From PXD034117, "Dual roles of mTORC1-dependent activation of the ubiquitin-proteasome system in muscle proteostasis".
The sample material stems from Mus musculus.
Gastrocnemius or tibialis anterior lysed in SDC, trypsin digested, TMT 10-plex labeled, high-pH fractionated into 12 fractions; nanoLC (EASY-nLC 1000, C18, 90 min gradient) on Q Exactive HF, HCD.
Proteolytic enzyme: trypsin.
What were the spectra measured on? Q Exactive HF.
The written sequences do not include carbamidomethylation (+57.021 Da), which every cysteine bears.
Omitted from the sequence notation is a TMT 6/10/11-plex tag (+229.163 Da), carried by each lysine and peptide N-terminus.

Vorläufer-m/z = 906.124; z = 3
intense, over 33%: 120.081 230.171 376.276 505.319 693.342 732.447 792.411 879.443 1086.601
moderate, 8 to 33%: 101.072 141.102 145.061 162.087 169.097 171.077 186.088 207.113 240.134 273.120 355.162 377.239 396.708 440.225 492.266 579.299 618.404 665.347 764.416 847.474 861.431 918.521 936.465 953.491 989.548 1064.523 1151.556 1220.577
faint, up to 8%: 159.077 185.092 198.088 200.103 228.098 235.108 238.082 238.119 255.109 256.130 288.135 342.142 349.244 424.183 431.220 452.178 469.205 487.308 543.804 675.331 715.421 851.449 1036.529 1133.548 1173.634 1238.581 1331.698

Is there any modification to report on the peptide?
No.

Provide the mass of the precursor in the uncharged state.
Mass (neutral) 2715.350 Da, computed as (m/z − 1.00728) × 3.

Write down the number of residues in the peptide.
22 residues.

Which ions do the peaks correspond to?
y1 +K 376.276, y2 +E 505.319, y3 +I 618.404, y4 +N 732.447, y5 +D 847.474, y7 +AA 989.548, y8 +P 1086.601, y8(2+) 543.804, y9 +S 1173.634, y11 +GT 1331.698, b1 +F 377.239, b2 +D 492.266, b3 +S 579.299, b4 +N 693.342, b5 +V 792.411, b6 +S 879.443, b7 +G 936.465, b8 +Q 1064.523, b9 +S 1151.556, b10 +S 1238.581, y2-H2O 487.308, y4-NH3 715.421, b4-H2O 675.331, b6-H2O 861.431, b9-H2O 1133.548, b10-H2O 1220.577, a1 349.244, a4 665.347, a5 764.416, a6 851.449, a8 1036.529, internal PA-CO 141.102, internal SG 145.061, internal GT 159.077, internal PA 169.097, internal SP 185.092, internal GQ 186.088, internal SF-CO 207.113, internal SF 235.108, internal SPA-H2O 238.119, internal PAA 240.134, internal SGQ-H2O 255.109, internal SPA 256.130, internal SGQ 273.120, internal PAAD 355.162, internal PAADN 469.205, Q immonium 101.072, F immonium 120.081, whole tag 230.171

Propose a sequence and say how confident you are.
{"FDSNVSGQSSFGTSPAADNIEK": "99%"}

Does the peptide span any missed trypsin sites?
No missed sites.

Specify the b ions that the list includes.
b1, b2, b3, b4, b5, b6, b7, b8, b9 and b10.

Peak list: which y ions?
y1, y2, y3, y4, y5, y7, y8, y9 and y11.